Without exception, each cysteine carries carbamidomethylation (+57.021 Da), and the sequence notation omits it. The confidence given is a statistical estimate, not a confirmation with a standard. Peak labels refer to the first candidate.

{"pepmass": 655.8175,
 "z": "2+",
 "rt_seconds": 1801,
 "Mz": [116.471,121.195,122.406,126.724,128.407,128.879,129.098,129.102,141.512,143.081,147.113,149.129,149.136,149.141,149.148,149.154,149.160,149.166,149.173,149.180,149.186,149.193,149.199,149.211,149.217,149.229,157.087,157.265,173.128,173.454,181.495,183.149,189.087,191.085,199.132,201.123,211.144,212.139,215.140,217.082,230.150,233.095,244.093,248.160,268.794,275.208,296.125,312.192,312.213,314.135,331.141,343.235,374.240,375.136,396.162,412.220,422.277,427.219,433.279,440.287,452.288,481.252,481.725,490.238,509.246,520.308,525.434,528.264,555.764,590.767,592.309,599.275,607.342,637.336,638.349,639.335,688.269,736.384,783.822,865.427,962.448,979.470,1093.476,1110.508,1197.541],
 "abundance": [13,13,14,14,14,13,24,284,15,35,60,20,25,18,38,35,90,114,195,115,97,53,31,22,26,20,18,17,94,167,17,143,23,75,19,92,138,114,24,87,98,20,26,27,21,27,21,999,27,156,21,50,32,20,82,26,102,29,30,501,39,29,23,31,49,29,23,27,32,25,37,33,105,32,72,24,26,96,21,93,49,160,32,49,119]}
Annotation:
y1-H2O	129.102
y9	979.470
y11	1197.541
y6	607.342
y7	736.384
a2	173.128
y8	865.427
b2	201.123
y1	147.113
y10	1110.508
y9-NH3	962.448
y11 2+	599.275
y10-NH3	1093.476
y10 2+	555.764
y9 2+	490.238
y4	433.279
y5	520.308
y2	275.208
y11-NH3 2+	590.767
y9-NH3 2+	481.725
Call: ISMNEESSGTKK
Probability: 0.99
Could also be: none found
Mods: none; Calculated monoisotopic mass: 1309.6184 Da; Mass error: +1.6 ppm; Explained intensity: 24%; Bond coverage: 10 of 11; Species: Fusobacterium nucleatum; Observed mass: 1309.620 Da; Order taken from the database: G9-T10

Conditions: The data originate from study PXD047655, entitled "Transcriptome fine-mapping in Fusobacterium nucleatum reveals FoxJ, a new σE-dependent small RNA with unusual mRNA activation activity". Material from Fusobacterium nucleatum subsp. nucleatum ATCC 23726 was analysed. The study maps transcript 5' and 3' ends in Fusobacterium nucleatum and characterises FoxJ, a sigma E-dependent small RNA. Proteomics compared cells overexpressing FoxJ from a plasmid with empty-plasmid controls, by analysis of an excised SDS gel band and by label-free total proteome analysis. Peptides were generated by digestion with trypsin. Acquisition details: instrument Orbitrap Fusion, fragmentation HCD.